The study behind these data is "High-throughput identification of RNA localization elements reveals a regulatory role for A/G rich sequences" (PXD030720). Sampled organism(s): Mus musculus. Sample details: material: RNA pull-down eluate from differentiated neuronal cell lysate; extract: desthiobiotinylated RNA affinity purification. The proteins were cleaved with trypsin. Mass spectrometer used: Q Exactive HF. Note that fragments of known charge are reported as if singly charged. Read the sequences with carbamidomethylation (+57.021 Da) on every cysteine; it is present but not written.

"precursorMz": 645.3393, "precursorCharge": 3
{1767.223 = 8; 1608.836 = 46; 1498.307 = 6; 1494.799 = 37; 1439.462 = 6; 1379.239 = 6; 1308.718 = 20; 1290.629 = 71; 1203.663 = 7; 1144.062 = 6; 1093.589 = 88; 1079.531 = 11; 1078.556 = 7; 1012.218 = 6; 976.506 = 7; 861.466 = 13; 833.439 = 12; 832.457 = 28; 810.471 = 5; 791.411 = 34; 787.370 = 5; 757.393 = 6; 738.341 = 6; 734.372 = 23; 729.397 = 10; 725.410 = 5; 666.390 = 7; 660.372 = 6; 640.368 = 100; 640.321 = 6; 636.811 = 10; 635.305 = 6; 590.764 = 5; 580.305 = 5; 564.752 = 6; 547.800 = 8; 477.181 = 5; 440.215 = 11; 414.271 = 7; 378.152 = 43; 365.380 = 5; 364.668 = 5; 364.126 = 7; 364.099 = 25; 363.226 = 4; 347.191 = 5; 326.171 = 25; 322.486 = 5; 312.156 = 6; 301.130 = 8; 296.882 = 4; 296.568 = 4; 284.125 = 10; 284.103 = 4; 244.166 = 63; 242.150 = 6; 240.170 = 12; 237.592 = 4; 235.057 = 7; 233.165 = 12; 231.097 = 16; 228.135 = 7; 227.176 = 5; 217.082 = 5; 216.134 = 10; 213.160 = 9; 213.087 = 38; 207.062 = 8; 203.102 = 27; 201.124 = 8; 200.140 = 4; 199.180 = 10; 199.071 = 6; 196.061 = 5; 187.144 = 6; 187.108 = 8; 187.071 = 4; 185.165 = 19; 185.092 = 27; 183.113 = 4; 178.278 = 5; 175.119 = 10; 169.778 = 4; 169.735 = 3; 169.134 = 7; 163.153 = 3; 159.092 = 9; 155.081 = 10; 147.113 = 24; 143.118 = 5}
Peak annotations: y1 at 147.113 | immonium W at 159.092 | a2 at 185.092 | b2 at 213.087 | PGE internal at 284.125 | b3 at 326.171 | y4 at 414.271 | b4 at 440.215 | y6 at 640.368 | y8 at 810.471 | y16^2 at 861.466 | y11 at 1093.589 | y13 at 1308.718 | y14 at 1494.799 | y15 at 1608.836
Proposed peptide: DPLNWSKPGEAVPEGPLK
Assignment confidence: high
Modifications: none | Chemical formula: C88H136N22O27 | Error: +0.8 ppm | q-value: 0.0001 | Source protein: Elongator complex protein 5 (Elp5, Q99L85) | Location: 72-89 | Precursor neutral mass: 1932.996 Da | Stretches of unproven order: D1-P2, S6-K7, P8-E10, A11-V12, P13-E14, G15-L17